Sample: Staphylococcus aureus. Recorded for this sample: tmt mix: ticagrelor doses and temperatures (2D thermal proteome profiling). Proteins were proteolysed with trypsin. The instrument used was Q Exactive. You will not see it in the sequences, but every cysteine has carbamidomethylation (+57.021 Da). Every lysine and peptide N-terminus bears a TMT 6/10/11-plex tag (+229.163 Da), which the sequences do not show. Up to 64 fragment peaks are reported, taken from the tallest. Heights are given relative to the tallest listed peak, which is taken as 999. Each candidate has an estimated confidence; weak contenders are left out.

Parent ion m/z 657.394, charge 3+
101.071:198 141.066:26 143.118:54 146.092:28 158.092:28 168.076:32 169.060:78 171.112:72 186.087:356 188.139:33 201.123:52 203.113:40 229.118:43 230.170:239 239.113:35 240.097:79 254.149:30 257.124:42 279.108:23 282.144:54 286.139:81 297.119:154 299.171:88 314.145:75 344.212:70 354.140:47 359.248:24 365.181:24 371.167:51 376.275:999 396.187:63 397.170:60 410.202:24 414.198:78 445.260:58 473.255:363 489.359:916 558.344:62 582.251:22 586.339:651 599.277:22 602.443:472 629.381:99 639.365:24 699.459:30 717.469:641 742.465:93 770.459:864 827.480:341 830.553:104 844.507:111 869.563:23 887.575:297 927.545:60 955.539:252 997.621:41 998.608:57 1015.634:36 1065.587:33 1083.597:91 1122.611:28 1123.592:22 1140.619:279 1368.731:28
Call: NELAIGQQGLDLLK (prob. 99%)
Modified residues: only the fixed ones; Elemental formula: C82[13C]8H154N20[15N]2O26; Theoretical neutral mass: 1969.1614 Da; Bond coverage: 12 of 13
Marked peaks:
101.071 198 imm Q
141.066 26 none
143.118 54 int. IG-CO
146.092 28 none
158.092 28 int. GQ-CO
168.076 32 none
169.060 78 none
171.112 72 int. IG
186.087 356 int. GQ
188.139 33 none
201.123 52 int. LD-CO
203.113 40 none
229.118 43 int. LD
230.170 239 intact tag
239.113 35 none
240.097 79 none
254.149 30 none
257.124 42 int. QQ
279.108 23 none
282.144 54 none
286.139 81 int. GLD
297.119 154 none
299.171 88 int. IGQ
314.145 75 int. GQQ
344.212 70 b1
354.140 47 none
359.248 24 y1-NH3
365.181 24 none
371.167 51 int. GQQG
376.275 999 y1
396.187 63 none
397.170 60 none
410.202 24 none
414.198 78 int. QGLD
445.260 58 a2
473.255 363 b2
489.359 916 y2
558.344 62 a3
582.251 22 none
586.339 651 b3
599.277 22 none
602.443 472 y3
629.381 99 none
639.365 24 b4-H2O
699.459 30 y4-H2O
717.469 641 y4
742.465 93 a5
770.459 864 b5
827.480 341 b6
830.553 104 y5
844.507 111 none
869.563 23 y6-H2O
887.575 297 y6
927.545 60 a7
955.539 252 b7
997.621 41 y7-H2O
998.608 57 y7-NH3
1015.634 36 y7
1065.587 33 b8-H2O
1083.597 91 b8
1122.611 28 b9-H2O
1123.592 22 b9-NH3
1140.619 279 b9
1368.731 28 b11